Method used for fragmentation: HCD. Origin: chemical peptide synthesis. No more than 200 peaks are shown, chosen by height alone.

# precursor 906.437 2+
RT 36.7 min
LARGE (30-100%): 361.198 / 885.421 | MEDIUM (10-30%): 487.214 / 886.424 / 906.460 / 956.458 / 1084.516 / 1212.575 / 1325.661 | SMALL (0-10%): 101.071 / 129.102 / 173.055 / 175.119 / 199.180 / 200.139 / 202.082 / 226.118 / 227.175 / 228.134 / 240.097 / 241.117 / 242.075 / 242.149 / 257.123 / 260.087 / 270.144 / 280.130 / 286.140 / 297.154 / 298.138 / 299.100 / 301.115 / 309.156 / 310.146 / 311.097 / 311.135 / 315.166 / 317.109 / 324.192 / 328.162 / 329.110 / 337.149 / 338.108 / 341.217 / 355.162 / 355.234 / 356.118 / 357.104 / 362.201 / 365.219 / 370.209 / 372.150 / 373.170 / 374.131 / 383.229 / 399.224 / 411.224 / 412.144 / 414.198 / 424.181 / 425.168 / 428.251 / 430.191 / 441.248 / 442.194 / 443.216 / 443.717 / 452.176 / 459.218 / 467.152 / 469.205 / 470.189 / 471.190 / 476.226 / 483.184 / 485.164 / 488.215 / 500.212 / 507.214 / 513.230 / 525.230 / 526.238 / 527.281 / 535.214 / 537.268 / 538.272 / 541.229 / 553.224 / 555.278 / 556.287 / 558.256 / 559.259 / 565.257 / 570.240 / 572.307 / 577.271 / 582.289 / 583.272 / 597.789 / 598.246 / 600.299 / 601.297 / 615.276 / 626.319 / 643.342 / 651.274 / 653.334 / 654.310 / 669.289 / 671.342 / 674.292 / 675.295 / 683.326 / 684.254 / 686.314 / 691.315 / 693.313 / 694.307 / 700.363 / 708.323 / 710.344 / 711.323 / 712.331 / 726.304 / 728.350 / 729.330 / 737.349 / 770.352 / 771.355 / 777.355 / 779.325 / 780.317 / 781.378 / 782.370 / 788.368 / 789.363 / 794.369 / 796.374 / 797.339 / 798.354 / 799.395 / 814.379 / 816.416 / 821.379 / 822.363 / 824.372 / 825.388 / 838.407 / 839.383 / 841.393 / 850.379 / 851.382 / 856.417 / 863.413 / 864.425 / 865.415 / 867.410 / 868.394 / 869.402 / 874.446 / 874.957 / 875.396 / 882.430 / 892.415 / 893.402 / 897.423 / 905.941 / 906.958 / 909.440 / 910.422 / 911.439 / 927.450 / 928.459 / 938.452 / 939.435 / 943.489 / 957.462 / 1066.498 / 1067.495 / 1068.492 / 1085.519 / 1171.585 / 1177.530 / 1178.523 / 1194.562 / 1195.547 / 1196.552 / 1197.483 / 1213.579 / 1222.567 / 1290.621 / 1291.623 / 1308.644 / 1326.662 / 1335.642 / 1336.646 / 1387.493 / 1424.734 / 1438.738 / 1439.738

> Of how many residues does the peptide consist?
It contains 16 residues.

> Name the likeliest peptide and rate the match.
GDSNLLQQAPPNTDWR - very high

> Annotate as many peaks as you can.
101.071: Q immonium, 173.055: b2, 175.119: y1, 199.180: int(LL-CO), 200.139: int(NL-CO), 202.082: int(SN), 227.175: int(LL), 228.134: int(NL), 242.075: b3-H2O, 242.149: int(LQ), 257.123: int(QQ), 260.087: b3, 297.154: int(QAP), 299.100: int(DSN-H2O), 309.156: int(PPN), 315.166: int(SNL), 317.109: int(DSN), 328.162: int(QQA), 341.217: int(NLL), 355.234: int(LLQ), 356.118: b4-H2O, 357.104: b4-NH3, 361.198: y2, 362.201: y2 M+1, 370.209: int(LQQ), 374.131: b4, 428.251: int(SNLL), 430.191: int(DSNL), 441.248: int(LQQA), 459.218: a5, 469.205: b5-H2O, 470.189: b5-NH3, 471.190: b5-NH3 M+1, 476.226: y3, 487.214: b5, 488.215: b5 M+1, 525.230: int(PPNTD), 526.238: int(PPNTD) M+1, 559.259: y4-H2O, 572.307: a6, 577.271: y4, 582.289: b6-H2O, 583.272: b6-NH3, 597.789: y10-H2O++, 600.299: b6, 601.297: b6 M+1, 674.292: y5-NH3, 675.295: y5-NH3 M+1, 691.315: y5, 700.363: a7, 710.344: b7-H2O, 711.323: b7-NH3, 712.331: b7-NH3 M+1, 728.350: b7, 770.352: y6-H2O, 788.368: y6, 838.407: b8-H2O, 839.383: b8-NH3, 856.417: b8, 867.410: y7-H2O, 868.394: y7-NH3, 869.402: y7-NH3 M+1, 885.421: y7, 886.424: y7 M+1, 897.423: p-H2O++, 909.440: b9-H2O, 910.422: b9-NH3, 927.450: b9, 928.459: b9 M+1, 938.452: y8-H2O, 939.435: y8-NH3, 956.458: y8, 957.462: y8 M+1, 1066.498: y9-H2O, 1067.495: y9-NH3, 1068.492: y9-NH3 M+1, 1084.516: y9, 1085.519: y9 M+1, 1194.562: y10-H2O, 1195.547: y10-NH3, 1196.552: y10-NH3 M+1, 1212.575: y10, 1213.579: y10 M+1, 1308.644: y11-NH3, 1325.661: y11, 1326.662: y11 M+1, 1438.738: y12, 1439.738: y12 M+1

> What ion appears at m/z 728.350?
m/z 728.350, ion b7, the first 7 residues (GDSNLLQ), charge 1+.

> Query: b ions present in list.
b2, b3, b4, b5, b6, b7, b8 and b9.